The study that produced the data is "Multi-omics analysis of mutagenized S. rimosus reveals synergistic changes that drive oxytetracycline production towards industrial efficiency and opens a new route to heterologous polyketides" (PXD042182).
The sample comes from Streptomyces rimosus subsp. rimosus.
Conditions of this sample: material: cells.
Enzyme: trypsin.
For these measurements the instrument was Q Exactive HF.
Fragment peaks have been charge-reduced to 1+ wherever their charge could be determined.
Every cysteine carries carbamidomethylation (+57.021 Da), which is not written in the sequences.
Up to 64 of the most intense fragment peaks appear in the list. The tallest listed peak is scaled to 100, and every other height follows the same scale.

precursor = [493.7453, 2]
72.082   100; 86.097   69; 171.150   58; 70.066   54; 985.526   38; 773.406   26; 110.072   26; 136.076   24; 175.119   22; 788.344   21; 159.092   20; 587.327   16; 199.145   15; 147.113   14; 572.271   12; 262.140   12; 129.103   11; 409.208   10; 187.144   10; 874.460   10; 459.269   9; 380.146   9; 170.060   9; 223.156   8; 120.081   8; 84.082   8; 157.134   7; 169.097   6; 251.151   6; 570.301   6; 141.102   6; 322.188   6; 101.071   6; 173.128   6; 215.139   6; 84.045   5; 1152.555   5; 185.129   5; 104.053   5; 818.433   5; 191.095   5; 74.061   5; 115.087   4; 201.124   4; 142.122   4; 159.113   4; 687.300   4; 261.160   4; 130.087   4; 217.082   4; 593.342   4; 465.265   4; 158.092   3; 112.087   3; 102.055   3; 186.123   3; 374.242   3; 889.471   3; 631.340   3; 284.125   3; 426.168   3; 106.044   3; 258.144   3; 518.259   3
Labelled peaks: y(1) = 147.113; y(2) = 262.140; y(3) = 409.208; y(4) = 572.271; y(5) = 687.300; y(6) = 788.344; b(2) = 199.145; y(1)-H2O = 129.103; y(1)-NH3 = 130.087; a(2) = 171.150; internal TDY = 380.146; internal DYF = 426.168; Imm-V = 72.082; Imm-T = 74.061; Imm-K-NH3 = 84.082; Imm-F = 120.081; Imm-Y = 136.076
Proposed peptides:
1. VVTDYFDK (99%)
Elemental formula: C46H67N9O15
Calculated monoisotopic mass: 985.4757 Da
Precursor error: +0.4 ppm
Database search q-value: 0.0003
Protein: Aconitate hydratase (acnA, A0ABY3YWV9)
Taxon: Streptomyces rimosus